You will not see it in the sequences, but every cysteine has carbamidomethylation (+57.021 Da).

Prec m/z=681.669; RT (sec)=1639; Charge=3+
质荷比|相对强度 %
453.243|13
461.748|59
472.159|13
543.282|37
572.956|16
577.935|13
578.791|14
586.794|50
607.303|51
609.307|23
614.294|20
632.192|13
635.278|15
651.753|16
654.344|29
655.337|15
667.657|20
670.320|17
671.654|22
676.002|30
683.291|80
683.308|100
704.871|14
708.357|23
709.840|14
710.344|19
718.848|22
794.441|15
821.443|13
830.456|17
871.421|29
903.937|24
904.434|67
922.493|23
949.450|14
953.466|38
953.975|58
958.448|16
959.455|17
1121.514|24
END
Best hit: HVM[+15.9949]RPSITYAYTPSFEK - highly likely
Elemental formula: C93H139N23O27S
Theoretical neutral mass: 2041.9931 Da
Bond coverage: 5 of 16
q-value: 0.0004
Stretches of unproven order: M3-A10, P13-K17
Fragment ions: {"y5": 607.303, "y6": 708.357, "y7": 871.421, "y15(2+)": 903.937, "y16(2+)": 953.466, "b10(2+)": 586.794, "b12(2+)": 718.848, "b12-H2O(2+)": 709.840, "b12-H2O(2+) 13C": 710.344, "y16(2+) 13C": 953.975}

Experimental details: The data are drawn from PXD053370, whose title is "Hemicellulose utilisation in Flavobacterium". Sample: Flavobacterium sp. F52. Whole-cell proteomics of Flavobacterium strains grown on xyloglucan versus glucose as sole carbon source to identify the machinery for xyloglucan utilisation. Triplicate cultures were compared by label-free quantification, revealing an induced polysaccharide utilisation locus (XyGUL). Sample conditions: material: whole cells; medium: minimal A medium with glucose. enzyme=trypsin. The peptides were measured on Orbitrap Fusion.